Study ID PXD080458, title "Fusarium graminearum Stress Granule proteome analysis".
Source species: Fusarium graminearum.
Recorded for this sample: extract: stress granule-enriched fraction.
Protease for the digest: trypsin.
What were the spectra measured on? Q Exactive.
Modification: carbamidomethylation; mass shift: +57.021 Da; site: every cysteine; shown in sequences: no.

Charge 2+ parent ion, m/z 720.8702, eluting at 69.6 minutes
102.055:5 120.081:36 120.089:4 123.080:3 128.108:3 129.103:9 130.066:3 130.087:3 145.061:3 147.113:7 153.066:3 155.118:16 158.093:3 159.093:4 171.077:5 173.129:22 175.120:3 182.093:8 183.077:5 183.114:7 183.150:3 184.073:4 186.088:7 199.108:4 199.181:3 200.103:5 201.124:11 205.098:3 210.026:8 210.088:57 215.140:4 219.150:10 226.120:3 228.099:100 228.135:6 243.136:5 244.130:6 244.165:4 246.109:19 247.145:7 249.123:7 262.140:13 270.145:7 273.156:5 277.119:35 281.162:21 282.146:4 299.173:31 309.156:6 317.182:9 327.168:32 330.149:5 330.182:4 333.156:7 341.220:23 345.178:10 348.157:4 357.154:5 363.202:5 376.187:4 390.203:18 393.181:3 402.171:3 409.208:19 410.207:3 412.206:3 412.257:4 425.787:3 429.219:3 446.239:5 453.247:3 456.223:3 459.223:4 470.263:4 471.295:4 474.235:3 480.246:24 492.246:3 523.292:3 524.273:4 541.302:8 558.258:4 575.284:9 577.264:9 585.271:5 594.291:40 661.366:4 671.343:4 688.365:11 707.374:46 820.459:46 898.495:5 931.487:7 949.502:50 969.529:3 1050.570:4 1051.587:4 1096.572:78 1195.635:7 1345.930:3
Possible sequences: {"GSTVFEIINAFS(+27.99)K": 0.90}
Mods: formylation on S12
Calculated mass: 1439.7296 Da
Mass error: -2.6 ppm
Bond coverage: 11 of 12
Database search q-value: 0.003
Source protein: UDP-glucose 4-epimerase (FUG_LOCUS18752, A0A4E9EA64)
Location: 290-302
Assigned peaks: imm(E) (102.06), imm(F) (120.08), y1-H2O (129.10), y1-NH3 (130.09), b2 (145.06), y1 (147.11), internal NA-CO (158.09), internal TV-CO (173.13), internal TV-H2O (183.11), internal NA (186.09), internal TV (201.12), internal EI-CO (215.14), internal VF-CO (219.15), b3-H2O (228.10), internal IN (228.14), internal EI (243.14), y2-H2O (244.13), b3 (246.11), internal VF (247.15), internal FE-CO (249.12), y2 (262.14), internal FE (277.12), internal INA (299.17), a4 (317.18), b4-H2O (327.17), internal NAF (333.16), internal IIN (341.22), b4 (345.18), internal VFE (376.19), internal FEI (390.20), y3 (409.21), internal IINA (412.26), internal INAF (446.24), internal EIIN (470.26), b5-H2O (474.24), y4 (480.25), b5 (492.25), y5-NH3 (577.26), y5 (594.29), y6 (707.37), y7 (820.46), y8-H2O (931.49), y8 (949.50), y9 (1096.57), y10 (1195.64)